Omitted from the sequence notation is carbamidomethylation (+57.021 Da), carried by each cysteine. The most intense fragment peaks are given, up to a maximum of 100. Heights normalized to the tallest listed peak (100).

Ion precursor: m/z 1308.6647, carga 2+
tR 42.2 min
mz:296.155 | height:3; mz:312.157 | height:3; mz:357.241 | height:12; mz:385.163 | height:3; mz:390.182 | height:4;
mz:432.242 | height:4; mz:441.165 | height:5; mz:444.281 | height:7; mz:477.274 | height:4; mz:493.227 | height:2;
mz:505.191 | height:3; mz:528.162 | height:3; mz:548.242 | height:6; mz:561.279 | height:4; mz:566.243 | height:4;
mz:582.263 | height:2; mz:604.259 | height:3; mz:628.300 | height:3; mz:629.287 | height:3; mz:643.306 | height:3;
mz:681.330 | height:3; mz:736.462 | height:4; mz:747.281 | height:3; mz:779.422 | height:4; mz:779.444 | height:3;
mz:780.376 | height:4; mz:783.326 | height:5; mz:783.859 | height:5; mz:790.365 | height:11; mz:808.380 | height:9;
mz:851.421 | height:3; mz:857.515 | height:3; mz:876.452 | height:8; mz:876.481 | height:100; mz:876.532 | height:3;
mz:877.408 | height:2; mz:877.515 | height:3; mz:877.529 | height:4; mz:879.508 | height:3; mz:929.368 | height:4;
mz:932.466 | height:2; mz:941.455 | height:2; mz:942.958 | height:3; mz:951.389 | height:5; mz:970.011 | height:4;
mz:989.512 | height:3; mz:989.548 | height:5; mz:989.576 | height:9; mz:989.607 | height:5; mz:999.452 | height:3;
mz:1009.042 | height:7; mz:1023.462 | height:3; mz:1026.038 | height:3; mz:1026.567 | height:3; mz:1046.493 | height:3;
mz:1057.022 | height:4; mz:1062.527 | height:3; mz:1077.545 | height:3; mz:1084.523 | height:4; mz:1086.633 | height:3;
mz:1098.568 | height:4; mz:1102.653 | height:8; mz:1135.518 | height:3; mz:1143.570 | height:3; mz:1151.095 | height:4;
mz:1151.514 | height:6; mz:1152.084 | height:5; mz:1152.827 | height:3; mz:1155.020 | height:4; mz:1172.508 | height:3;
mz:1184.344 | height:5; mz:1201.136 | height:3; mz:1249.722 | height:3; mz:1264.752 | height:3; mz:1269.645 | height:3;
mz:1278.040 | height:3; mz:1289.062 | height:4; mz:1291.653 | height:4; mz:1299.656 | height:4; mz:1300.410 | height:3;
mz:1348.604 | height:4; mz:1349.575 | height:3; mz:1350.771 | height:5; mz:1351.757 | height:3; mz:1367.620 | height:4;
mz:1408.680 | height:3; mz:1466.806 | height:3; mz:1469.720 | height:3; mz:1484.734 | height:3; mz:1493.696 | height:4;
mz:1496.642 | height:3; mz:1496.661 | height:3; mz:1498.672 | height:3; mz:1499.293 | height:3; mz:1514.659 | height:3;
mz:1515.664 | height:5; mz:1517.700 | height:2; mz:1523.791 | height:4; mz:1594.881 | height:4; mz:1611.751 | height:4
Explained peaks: y4 (444.28), internal SYLE (493.23), b5-H2O (548.24), b5 (566.24), y7 (779.42), a7 (780.38), b7-H2O (790.37), b7 (808.38), y8 (876.48), b8-H2O (877.41), y9 (989.58), b9 (1023.46), y18^2 (1026.04), y19-H2O^2 (1098.57), y10 (1102.65), y20^2 (1151.10), b10 (1151.51), y11 (1249.72), prec-H2O^2 (1299.66), b12-H2O (1349.58), y12 (1350.77), b12 (1367.62), b13-H2O (1496.66), b13 (1514.66), b13+i (1515.66)
Potential peptides:
- ESVSYLESQQN(+0.98)TFLIPTSFSPLK - 0.45
- ESVSYLESQQNTFLIPTSFSPLK selected as M+1 - 0.45
- ESVSYLESQQ(+0.98)NTFLIPTSFSPLK - 0.05
From protein: Protein NipSnap homolog 3B (Nipsnap3b, Q9CQE1)
Protein's organism: Mus musculus

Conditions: Source organism: Mus musculus. The sample: material: spleen macrophages; health: beta-thalassemia; genotype: Hbbth3/+ (heterozygous beta1/beta2 globin deletion). Digestion was done with trypsin. The experiment used timsTOF Pro 2 as its mass spectrometer.